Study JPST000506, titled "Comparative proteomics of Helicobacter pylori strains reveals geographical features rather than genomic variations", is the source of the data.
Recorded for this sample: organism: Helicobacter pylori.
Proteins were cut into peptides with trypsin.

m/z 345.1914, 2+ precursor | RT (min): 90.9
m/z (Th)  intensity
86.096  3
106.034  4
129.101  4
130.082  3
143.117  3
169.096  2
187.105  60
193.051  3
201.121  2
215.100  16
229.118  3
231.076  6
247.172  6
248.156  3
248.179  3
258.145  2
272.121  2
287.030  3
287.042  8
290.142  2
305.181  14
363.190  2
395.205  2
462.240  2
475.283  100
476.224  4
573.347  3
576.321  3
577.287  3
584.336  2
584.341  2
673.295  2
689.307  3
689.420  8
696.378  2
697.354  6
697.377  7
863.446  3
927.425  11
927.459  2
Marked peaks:
m/z 248.156: y2
m/z 305.181: y3
m/z 475.283: y5
m/z 215.100: b2
m/z 272.121: b3
m/z 129.101: y1-H2O
m/z 201.121: y4-NH3²⁺
m/z 187.105: a2
m/z 86.096: immonium L/I
Assignment: DVGIGTK (0.90)
Modified residues: none
Formula: C29H52N8O11
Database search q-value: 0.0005
Measured neutral mass: 688.368 Da
Residues whose order the peaks leave open: D1-V2, T6-K7